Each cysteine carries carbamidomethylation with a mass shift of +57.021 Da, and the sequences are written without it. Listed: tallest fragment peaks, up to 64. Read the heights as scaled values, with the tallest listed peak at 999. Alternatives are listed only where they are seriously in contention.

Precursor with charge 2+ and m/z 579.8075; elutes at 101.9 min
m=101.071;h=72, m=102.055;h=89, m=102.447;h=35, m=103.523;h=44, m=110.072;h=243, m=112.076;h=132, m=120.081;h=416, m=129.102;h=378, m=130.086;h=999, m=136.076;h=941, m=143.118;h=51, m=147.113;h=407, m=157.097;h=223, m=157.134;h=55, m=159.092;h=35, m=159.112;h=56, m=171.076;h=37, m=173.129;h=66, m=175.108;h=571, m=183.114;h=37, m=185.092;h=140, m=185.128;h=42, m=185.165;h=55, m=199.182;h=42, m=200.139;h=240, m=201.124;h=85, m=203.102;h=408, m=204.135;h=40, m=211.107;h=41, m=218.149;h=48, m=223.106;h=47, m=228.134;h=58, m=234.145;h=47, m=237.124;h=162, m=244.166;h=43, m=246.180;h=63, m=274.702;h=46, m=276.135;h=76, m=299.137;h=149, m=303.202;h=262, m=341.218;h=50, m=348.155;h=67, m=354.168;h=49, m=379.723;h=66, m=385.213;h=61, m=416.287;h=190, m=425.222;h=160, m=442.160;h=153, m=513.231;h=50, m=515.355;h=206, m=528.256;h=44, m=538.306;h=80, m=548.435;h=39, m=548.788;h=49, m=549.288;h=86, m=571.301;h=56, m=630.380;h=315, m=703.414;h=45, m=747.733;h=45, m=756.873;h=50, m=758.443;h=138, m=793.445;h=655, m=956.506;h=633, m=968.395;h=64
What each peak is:
y1: 147.11
y2: 246.18
y3: 303.20
y4: 416.29
y5: 515.36
y6: 630.38
y7: 793.45
y8: 956.51
b2: 203.10
y1-H2O: 129.10
y1-NH3: 130.09
b2-H2O: 185.09
b3-H2O: 348.16
a2: 175.11
int(GV): 157.10
int(YYD): 442.16
immonium Y: 136.08
Top hit: TTYYDVLGVK
Estimated confidence: 99%
PTMs: none
Chemical formula: C54H83N11O17
Monoisotopic mass: 1157.5968 Da
Explained intensity: 64%
Bonds covered: 8 of 9
Protein: DnaJ homolog subfamily A member 1 (DNAJA1, P31689)
Species: Homo sapiens
Measured neutral mass: 1157.600 Da
Order not shown by the fragments: none

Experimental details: The specimen is from Homo sapiens. Recorded for this sample: method: Q Exactive, LC-MS/MS. The peptide ions were fragmented by HCD.